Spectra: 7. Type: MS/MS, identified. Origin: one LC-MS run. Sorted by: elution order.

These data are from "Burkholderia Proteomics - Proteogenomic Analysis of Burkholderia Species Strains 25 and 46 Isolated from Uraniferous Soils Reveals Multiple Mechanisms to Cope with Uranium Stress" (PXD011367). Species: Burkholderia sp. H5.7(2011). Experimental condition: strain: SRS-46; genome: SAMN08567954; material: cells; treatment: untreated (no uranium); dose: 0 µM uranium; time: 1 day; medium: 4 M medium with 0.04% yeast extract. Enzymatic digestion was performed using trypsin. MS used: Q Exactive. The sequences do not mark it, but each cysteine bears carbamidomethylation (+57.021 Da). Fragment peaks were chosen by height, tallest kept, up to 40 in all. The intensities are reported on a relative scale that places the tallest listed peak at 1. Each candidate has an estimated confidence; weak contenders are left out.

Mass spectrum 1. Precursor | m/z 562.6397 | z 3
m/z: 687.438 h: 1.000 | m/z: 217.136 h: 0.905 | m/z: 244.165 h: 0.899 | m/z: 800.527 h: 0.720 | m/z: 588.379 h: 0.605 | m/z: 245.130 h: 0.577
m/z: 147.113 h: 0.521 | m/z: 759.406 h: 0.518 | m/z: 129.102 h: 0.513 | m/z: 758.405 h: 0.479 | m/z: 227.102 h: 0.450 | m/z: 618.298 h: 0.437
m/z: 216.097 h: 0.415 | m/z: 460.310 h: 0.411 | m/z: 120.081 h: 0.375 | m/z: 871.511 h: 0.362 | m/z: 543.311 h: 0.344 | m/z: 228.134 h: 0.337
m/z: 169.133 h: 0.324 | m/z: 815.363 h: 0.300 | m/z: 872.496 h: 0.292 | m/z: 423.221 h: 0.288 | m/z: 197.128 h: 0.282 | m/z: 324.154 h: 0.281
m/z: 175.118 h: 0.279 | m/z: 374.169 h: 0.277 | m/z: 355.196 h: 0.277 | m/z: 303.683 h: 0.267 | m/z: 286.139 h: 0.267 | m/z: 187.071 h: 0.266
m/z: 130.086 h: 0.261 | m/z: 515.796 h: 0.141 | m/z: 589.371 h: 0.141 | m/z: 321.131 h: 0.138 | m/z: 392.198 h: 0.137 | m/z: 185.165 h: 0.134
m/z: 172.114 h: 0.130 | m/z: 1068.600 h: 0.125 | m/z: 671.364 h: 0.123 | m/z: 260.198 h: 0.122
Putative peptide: ADVQGSQEALVQSLLK
Posterior probability: 0.99
Bonds covered: 9 of 15; Order not fixed by the main ion series: A1-D2, Q4-E8, S13-L14
Peak identities:
m/z: 687.438 h: 1.000 assignment: y6 | m/z: 217.136 h: 0.905 assignment: unassigned | m/z: 244.165 h: 0.899 assignment: unassigned | m/z: 800.527 h: 0.720 assignment: y7 | m/z: 588.379 h: 0.605 assignment: y5 | m/z: 245.130 h: 0.577 assignment: unassigned
m/z: 147.113 h: 0.521 assignment: y1 | m/z: 759.406 h: 0.518 assignment: unassigned | m/z: 129.102 h: 0.513 assignment: y1-18 | m/z: 758.405 h: 0.479 assignment: unassigned | m/z: 227.102 h: 0.450 assignment: unassigned | m/z: 618.298 h: 0.437 assignment: unassigned
m/z: 216.097 h: 0.415 assignment: unassigned | m/z: 460.310 h: 0.411 assignment: y4 | m/z: 120.081 h: 0.375 assignment: unassigned | m/z: 871.511 h: 0.362 assignment: unassigned | m/z: 543.311 h: 0.344 assignment: unassigned | m/z: 228.134 h: 0.337 assignment: unassigned
m/z: 169.133 h: 0.324 assignment: unassigned | m/z: 815.363 h: 0.300 assignment: b8 | m/z: 872.496 h: 0.292 assignment: unassigned | m/z: 423.221 h: 0.288 assignment: unassigned | m/z: 197.128 h: 0.282 assignment: unassigned | m/z: 324.154 h: 0.281 assignment: unassigned
m/z: 175.118 h: 0.279 assignment: unassigned | m/z: 374.169 h: 0.277 assignment: unassigned | m/z: 355.196 h: 0.277 assignment: unassigned | m/z: 303.683 h: 0.267 assignment: unassigned | m/z: 286.139 h: 0.267 assignment: b3 | m/z: 187.071 h: 0.266 assignment: b2
m/z: 130.086 h: 0.261 assignment: y1-17 | m/z: 515.796 h: 0.141 assignment: unassigned | m/z: 589.371 h: 0.141 assignment: unassigned | m/z: 321.131 h: 0.138 assignment: unassigned | m/z: 392.198 h: 0.137 assignment: unassigned | m/z: 185.165 h: 0.134 assignment: unassigned
m/z: 172.114 h: 0.130 assignment: unassigned | m/z: 1068.600 h: 0.125 assignment: unassigned | m/z: 671.364 h: 0.123 assignment: unassigned | m/z: 260.198 h: 0.122 assignment: y2
Looks chimeric with: MIFPEPVISQAVEPK/3 at m/z 562.30, with y2 244.17, b2 245.13, b3 392.20, y5 543.31, b5 618.30, y7 758.41

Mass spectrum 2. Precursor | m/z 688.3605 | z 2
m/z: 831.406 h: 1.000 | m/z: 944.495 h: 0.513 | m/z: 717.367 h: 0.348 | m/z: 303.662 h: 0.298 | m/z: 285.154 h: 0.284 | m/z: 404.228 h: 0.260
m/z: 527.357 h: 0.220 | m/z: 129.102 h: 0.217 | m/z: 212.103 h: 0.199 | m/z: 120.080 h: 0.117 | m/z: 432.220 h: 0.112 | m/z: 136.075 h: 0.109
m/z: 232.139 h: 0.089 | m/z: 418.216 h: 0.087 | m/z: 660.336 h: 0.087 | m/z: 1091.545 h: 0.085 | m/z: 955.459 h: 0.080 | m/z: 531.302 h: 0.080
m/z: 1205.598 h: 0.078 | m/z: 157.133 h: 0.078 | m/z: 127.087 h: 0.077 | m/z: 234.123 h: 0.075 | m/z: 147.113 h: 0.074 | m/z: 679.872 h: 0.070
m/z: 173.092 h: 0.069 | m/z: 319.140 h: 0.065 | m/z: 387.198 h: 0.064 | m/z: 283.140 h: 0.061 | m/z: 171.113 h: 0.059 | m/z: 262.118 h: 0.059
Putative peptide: LGNFINGELWGR
Posterior probability: 0.99
Bonds covered: 9 of 11; Order not fixed by the main ion series: L1-G2, G11-R12
Peak identities:
m/z: 831.406 h: 1.000 assignment: y7 | m/z: 944.495 h: 0.513 assignment: y8 | m/z: 717.367 h: 0.348 assignment: y6 | m/z: 303.662 h: 0.298 assignment: unassigned | m/z: 285.154 h: 0.284 assignment: b3 | m/z: 404.228 h: 0.260 assignment: a4
m/z: 527.357 h: 0.220 assignment: unassigned | m/z: 129.102 h: 0.217 assignment: unassigned | m/z: 212.103 h: 0.199 assignment: unassigned | m/z: 120.080 h: 0.117 assignment: imm. F | m/z: 432.220 h: 0.112 assignment: b4 | m/z: 136.075 h: 0.109 assignment: unassigned
m/z: 232.139 h: 0.089 assignment: y2 | m/z: 418.216 h: 0.087 assignment: y3 | m/z: 660.336 h: 0.087 assignment: y5 | m/z: 1091.545 h: 0.085 assignment: y9 | m/z: 955.459 h: 0.080 assignment: unassigned | m/z: 531.302 h: 0.080 assignment: y4
m/z: 1205.598 h: 0.078 assignment: y10 | m/z: 157.133 h: 0.078 assignment: unassigned | m/z: 127.087 h: 0.077 assignment: unassigned | m/z: 234.123 h: 0.075 assignment: int(NF-28) | m/z: 147.113 h: 0.074 assignment: unassigned | m/z: 679.872 h: 0.070 assignment: unassigned
m/z: 173.092 h: 0.069 assignment: unassigned | m/z: 319.140 h: 0.065 assignment: int(GNF) | m/z: 387.198 h: 0.064 assignment: unassigned | m/z: 283.140 h: 0.061 assignment: unassigned | m/z: 171.113 h: 0.059 assignment: b2 | m/z: 262.118 h: 0.059 assignment: int(NF)

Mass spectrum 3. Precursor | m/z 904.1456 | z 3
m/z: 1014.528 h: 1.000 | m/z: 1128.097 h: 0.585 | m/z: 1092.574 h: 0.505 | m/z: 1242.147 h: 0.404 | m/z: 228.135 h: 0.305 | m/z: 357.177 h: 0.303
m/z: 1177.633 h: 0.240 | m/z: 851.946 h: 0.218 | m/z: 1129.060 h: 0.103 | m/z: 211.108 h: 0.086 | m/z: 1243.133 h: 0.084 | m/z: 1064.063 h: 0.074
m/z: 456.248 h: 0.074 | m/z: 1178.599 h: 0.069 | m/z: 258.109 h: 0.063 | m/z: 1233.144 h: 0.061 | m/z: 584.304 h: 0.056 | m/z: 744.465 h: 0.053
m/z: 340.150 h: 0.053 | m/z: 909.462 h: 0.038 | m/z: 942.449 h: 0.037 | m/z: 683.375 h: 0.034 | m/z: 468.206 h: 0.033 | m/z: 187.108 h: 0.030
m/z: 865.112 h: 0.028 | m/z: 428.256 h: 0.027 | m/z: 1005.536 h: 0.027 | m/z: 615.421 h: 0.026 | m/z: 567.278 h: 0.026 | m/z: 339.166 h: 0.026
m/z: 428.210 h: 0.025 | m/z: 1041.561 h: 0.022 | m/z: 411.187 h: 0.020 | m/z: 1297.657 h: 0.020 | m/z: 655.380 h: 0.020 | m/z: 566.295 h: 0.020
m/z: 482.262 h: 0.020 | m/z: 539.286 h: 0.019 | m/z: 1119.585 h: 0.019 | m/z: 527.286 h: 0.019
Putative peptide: VQEVAGVPIDMVSTGPDRDETILLR
Posterior probability: 0.90
Bonds covered: 10 of 24; From protein: Adenylosuccinate synthetase (purA, A0ABD6PZU9); Order not fixed by the main ion series: V1-Q2, P8-I9, M11-D19, T21-R25
Peak identities:
m/z: 1014.528 h: 1.000 assignment: y18(2+) | m/z: 1128.097 h: 0.585 assignment: y21(2+) | m/z: 1092.574 h: 0.505 assignment: y20(2+) | m/z: 1242.147 h: 0.404 assignment: y23(2+) | m/z: 228.135 h: 0.305 assignment: b2 | m/z: 357.177 h: 0.303 assignment: b3
m/z: 1177.633 h: 0.240 assignment: y22(2+) | m/z: 851.946 h: 0.218 assignment: y15(2+) | m/z: 1129.060 h: 0.103 assignment: unassigned | m/z: 211.108 h: 0.086 assignment: b2-17 | m/z: 1243.133 h: 0.084 assignment: unassigned | m/z: 1064.063 h: 0.074 assignment: y19(2+)
m/z: 456.248 h: 0.074 assignment: b4 | m/z: 1178.599 h: 0.069 assignment: unassigned | m/z: 258.109 h: 0.063 assignment: int(QE) | m/z: 1233.144 h: 0.061 assignment: y23-18(2+) | m/z: 584.304 h: 0.056 assignment: b6 | m/z: 744.465 h: 0.053 assignment: y6
m/z: 340.150 h: 0.053 assignment: b3-17 | m/z: 909.462 h: 0.038 assignment: y16(2+) | m/z: 942.449 h: 0.037 assignment: unassigned | m/z: 683.375 h: 0.034 assignment: b7 | m/z: 468.206 h: 0.033 assignment: unassigned | m/z: 187.108 h: 0.030 assignment: int(VS)
m/z: 865.112 h: 0.028 assignment: unassigned | m/z: 428.256 h: 0.027 assignment: unassigned | m/z: 1005.536 h: 0.027 assignment: unassigned | m/z: 615.421 h: 0.026 assignment: y5 | m/z: 567.278 h: 0.026 assignment: b6-17 | m/z: 339.166 h: 0.026 assignment: b3-18
m/z: 428.210 h: 0.025 assignment: unassigned | m/z: 1041.561 h: 0.022 assignment: unassigned | m/z: 411.187 h: 0.020 assignment: unassigned | m/z: 1297.657 h: 0.020 assignment: y24-17(2+) | m/z: 655.380 h: 0.020 assignment: a7 | m/z: 566.295 h: 0.020 assignment: b6-18
m/z: 482.262 h: 0.020 assignment: unassigned | m/z: 539.286 h: 0.019 assignment: unassigned | m/z: 1119.585 h: 0.019 assignment: y21-17(2+) | m/z: 527.286 h: 0.019 assignment: b5

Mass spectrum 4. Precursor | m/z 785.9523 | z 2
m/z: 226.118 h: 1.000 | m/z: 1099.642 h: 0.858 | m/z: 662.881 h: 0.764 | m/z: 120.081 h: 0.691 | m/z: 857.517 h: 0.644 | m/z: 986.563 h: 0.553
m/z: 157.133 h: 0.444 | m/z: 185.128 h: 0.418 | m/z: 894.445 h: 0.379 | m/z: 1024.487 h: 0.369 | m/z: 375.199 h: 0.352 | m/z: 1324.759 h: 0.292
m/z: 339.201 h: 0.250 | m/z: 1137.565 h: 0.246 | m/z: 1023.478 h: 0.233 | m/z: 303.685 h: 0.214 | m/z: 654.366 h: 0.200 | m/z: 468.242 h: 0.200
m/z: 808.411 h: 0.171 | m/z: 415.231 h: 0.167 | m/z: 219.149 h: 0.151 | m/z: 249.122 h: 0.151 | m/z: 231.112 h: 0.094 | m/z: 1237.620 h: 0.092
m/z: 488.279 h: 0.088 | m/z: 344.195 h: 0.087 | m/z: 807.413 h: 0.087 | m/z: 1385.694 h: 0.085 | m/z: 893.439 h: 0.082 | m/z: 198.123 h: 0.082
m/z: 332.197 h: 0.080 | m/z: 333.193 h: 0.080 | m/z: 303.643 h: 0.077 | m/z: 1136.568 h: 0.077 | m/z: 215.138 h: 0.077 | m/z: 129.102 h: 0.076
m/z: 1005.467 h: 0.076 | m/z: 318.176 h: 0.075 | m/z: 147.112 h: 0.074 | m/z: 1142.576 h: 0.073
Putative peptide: FVPQLEAGGLIISAR
Posterior probability: 0.90
Bonds covered: 6 of 14; From protein: CTP synthase (pyrG, A0AA89CH37); Order not fixed by the main ion series: F1-V2, A7-I12, S13-R15
Peak identities:
m/z: 226.118 h: 1.000 assignment: int(PQ) | m/z: 1099.642 h: 0.858 assignment: y11 | m/z: 662.881 h: 0.764 assignment: y13(2+) | m/z: 120.081 h: 0.691 assignment: imm. F | m/z: 857.517 h: 0.644 assignment: y9 | m/z: 986.563 h: 0.553 assignment: y10
m/z: 157.133 h: 0.444 assignment: unassigned | m/z: 185.128 h: 0.418 assignment: unassigned | m/z: 894.445 h: 0.379 assignment: unassigned | m/z: 1024.487 h: 0.369 assignment: unassigned | m/z: 375.199 h: 0.352 assignment: unassigned | m/z: 1324.759 h: 0.292 assignment: y13
m/z: 339.201 h: 0.250 assignment: int(PQL) | m/z: 1137.565 h: 0.246 assignment: unassigned | m/z: 1023.478 h: 0.233 assignment: unassigned | m/z: 303.685 h: 0.214 assignment: unassigned | m/z: 654.366 h: 0.200 assignment: y13-17(2+) | m/z: 468.242 h: 0.200 assignment: int(PQLE)
m/z: 808.411 h: 0.171 assignment: unassigned | m/z: 415.231 h: 0.167 assignment: unassigned | m/z: 219.149 h: 0.151 assignment: a2 | m/z: 249.122 h: 0.151 assignment: unassigned | m/z: 231.112 h: 0.094 assignment: unassigned | m/z: 1237.620 h: 0.092 assignment: unassigned
m/z: 488.279 h: 0.088 assignment: unassigned | m/z: 344.195 h: 0.087 assignment: b3 | m/z: 807.413 h: 0.087 assignment: unassigned | m/z: 1385.694 h: 0.085 assignment: unassigned | m/z: 893.439 h: 0.082 assignment: unassigned | m/z: 198.123 h: 0.082 assignment: int(PQ-28)
m/z: 332.197 h: 0.080 assignment: unassigned | m/z: 333.193 h: 0.080 assignment: y3 | m/z: 303.643 h: 0.077 assignment: unassigned | m/z: 1136.568 h: 0.077 assignment: unassigned | m/z: 215.138 h: 0.077 assignment: unassigned | m/z: 129.102 h: 0.076 assignment: unassigned
m/z: 1005.467 h: 0.076 assignment: unassigned | m/z: 318.176 h: 0.075 assignment: unassigned | m/z: 147.112 h: 0.074 assignment: unassigned | m/z: 1142.576 h: 0.073 assignment: unassigned
Looks chimeric with: AIFTLESGFNIGNGK/2 at m/z 784.41, with y1 147.11, b2 185.13, y3 318.18, b3 332.20, y4 375.20, y5 488.28

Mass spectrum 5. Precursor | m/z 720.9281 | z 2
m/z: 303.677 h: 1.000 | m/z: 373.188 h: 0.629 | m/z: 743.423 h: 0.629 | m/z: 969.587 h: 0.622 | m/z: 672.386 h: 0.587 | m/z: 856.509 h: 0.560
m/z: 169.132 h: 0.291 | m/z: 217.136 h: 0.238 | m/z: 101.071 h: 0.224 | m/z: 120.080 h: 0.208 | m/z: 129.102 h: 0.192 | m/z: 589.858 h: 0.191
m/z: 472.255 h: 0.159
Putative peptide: LMQVLLAPVISEK
Posterior probability: 0.90
Bonds covered: 5 of 12; Order not fixed by the main ion series: L1-Q3, P8-K13
Peak identities:
m/z: 303.677 h: 1.000 assignment: unassigned | m/z: 373.188 h: 0.629 assignment: b3 | m/z: 743.423 h: 0.629 assignment: y7 | m/z: 969.587 h: 0.622 assignment: y9 | m/z: 672.386 h: 0.587 assignment: y6 | m/z: 856.509 h: 0.560 assignment: y8
m/z: 169.132 h: 0.291 assignment: unassigned | m/z: 217.136 h: 0.238 assignment: a2 | m/z: 101.071 h: 0.224 assignment: imm. Q | m/z: 120.080 h: 0.208 assignment: unassigned | m/z: 129.102 h: 0.192 assignment: y1-18 | m/z: 589.858 h: 0.191 assignment: y11-18(2+)
m/z: 472.255 h: 0.159 assignment: b4

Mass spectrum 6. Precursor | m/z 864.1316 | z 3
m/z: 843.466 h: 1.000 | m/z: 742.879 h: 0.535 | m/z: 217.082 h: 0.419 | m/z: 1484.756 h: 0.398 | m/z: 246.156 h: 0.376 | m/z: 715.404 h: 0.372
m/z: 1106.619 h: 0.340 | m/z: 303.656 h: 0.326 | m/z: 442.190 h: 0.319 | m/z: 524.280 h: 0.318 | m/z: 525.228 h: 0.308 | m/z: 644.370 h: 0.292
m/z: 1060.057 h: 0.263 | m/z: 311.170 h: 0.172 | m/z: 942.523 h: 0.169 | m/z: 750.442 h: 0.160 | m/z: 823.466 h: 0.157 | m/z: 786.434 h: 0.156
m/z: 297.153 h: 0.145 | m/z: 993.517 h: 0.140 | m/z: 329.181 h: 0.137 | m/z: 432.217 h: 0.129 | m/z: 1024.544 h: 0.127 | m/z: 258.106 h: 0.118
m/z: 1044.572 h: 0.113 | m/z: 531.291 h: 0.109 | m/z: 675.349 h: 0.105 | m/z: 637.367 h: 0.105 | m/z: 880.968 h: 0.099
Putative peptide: EAGVPAGAVQLLPGTGETVGAALVADAR
Posterior probability: 0.90
Bonds covered: 11 of 27; Order not fixed by the main ion series: E1-G3, V4-L11, P13-T18, A25-D26, A27-R28
Peak identities:
m/z: 843.466 h: 1.000 assignment: y9 | m/z: 742.879 h: 0.535 assignment: y16(2+) | m/z: 217.082 h: 0.419 assignment: unassigned | m/z: 1484.756 h: 0.398 assignment: y16 | m/z: 246.156 h: 0.376 assignment: y2 | m/z: 715.404 h: 0.372 assignment: y7
m/z: 1106.619 h: 0.340 assignment: b12 | m/z: 303.656 h: 0.326 assignment: unassigned | m/z: 442.190 h: 0.319 assignment: int(PGTGE) | m/z: 524.280 h: 0.318 assignment: int(PAGAVQ) | m/z: 525.228 h: 0.308 assignment: unassigned | m/z: 644.370 h: 0.292 assignment: y6
m/z: 1060.057 h: 0.263 assignment: y23-18(2+) | m/z: 311.170 h: 0.172 assignment: unassigned | m/z: 942.523 h: 0.169 assignment: y10 | m/z: 750.442 h: 0.160 assignment: unassigned | m/z: 823.466 h: 0.157 assignment: unassigned | m/z: 786.434 h: 0.156 assignment: y8
m/z: 297.153 h: 0.145 assignment: int(PAGA) | m/z: 993.517 h: 0.140 assignment: b11 | m/z: 329.181 h: 0.137 assignment: int(TVGA) | m/z: 432.217 h: 0.129 assignment: y4 | m/z: 1024.544 h: 0.127 assignment: y22-18(2+) | m/z: 258.106 h: 0.118 assignment: b3
m/z: 1044.572 h: 0.113 assignment: unassigned | m/z: 531.291 h: 0.109 assignment: y5 | m/z: 675.349 h: 0.105 assignment: unassigned | m/z: 637.367 h: 0.105 assignment: unassigned | m/z: 880.968 h: 0.099 assignment: unassigned

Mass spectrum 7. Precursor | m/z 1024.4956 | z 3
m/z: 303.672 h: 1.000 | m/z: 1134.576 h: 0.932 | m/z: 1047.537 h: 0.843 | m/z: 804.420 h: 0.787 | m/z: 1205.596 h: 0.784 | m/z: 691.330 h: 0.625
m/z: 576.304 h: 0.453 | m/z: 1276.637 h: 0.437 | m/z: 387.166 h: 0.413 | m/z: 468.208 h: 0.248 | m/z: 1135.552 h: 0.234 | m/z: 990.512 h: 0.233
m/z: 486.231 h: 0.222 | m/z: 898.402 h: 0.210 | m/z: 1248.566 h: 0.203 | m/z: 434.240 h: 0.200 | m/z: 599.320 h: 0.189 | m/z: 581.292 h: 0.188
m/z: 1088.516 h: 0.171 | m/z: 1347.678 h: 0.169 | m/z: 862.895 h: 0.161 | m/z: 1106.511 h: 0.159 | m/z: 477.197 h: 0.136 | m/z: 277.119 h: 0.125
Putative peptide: WAEVLSADAYAAFEEAAAASGSVLDAATGTR
Posterior probability: 0.99
Bonds covered: 15 of 30; Order not fixed by the main ion series: W1-E3, S6-Y10, F13-A16, S22-V23, T28-R31
Peak identities:
m/z: 303.672 h: 1.000 assignment: unassigned | m/z: 1134.576 h: 0.932 assignment: y12 | m/z: 1047.537 h: 0.843 assignment: y11 | m/z: 804.420 h: 0.787 assignment: y8 | m/z: 1205.596 h: 0.784 assignment: y13 | m/z: 691.330 h: 0.625 assignment: y7
m/z: 576.304 h: 0.453 assignment: y6 | m/z: 1276.637 h: 0.437 assignment: y14 | m/z: 387.166 h: 0.413 assignment: b3 | m/z: 468.208 h: 0.248 assignment: unassigned | m/z: 1135.552 h: 0.234 assignment: unassigned | m/z: 990.512 h: 0.233 assignment: y10
m/z: 486.231 h: 0.222 assignment: b4 | m/z: 898.402 h: 0.210 assignment: unassigned | m/z: 1248.566 h: 0.203 assignment: b12 | m/z: 434.240 h: 0.200 assignment: y4 | m/z: 599.320 h: 0.189 assignment: b5 | m/z: 581.292 h: 0.188 assignment: unassigned
m/z: 1088.516 h: 0.171 assignment: b10-18 | m/z: 1347.678 h: 0.169 assignment: y15 | m/z: 862.895 h: 0.161 assignment: unassigned | m/z: 1106.511 h: 0.159 assignment: b10 | m/z: 477.197 h: 0.136 assignment: int(AFEE) | m/z: 277.119 h: 0.125 assignment: unassigned